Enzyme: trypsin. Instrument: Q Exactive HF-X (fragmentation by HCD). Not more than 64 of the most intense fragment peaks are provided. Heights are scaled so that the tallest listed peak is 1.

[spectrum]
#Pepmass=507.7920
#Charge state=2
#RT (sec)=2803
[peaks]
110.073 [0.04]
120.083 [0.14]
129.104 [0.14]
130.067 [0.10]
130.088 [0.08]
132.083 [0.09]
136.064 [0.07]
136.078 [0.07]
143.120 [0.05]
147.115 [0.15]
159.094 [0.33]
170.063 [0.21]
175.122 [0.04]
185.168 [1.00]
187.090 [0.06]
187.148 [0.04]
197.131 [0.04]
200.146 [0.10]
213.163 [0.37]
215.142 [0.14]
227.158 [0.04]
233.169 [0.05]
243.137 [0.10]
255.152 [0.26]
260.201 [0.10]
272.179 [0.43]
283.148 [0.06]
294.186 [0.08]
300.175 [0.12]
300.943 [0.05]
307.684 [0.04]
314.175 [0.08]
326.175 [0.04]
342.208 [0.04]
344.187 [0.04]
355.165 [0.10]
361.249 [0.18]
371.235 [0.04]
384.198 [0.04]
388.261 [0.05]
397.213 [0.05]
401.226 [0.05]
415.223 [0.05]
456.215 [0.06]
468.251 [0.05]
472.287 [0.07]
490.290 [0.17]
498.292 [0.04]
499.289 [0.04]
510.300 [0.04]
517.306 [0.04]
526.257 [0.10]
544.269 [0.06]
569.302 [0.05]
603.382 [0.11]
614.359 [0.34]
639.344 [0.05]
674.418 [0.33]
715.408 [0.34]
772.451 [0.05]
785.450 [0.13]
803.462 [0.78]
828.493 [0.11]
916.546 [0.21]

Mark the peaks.
147.115 = y1 | 260.201 = y2 | 388.261 = y3 | 517.306 = y4 | 614.359 = y5 | 307.684 = y5^2 | 715.408 = y6 | 828.493 = y7 | 300.175 = b2 | 401.226 = b3 | 129.104 = y1-H2O | 130.088 = y1-NH3 | 371.235 = y3-NH3 | 272.179 = a2 | 355.165 = internal PEQ | 456.215 = internal TPEQ | 468.251 = internal PEQL | 159.094 = Imm-W

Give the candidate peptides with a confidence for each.
WLTPEQLK [very high, 99%]
Another precursor seems to contribute: VLEAIETLK (2+), giving 213.163 = b2 | 342.208 = b3 | 361.249 = y3 | 603.382 = y5 | 674.418 = y6 | 803.462 = y7 | 916.546 = y8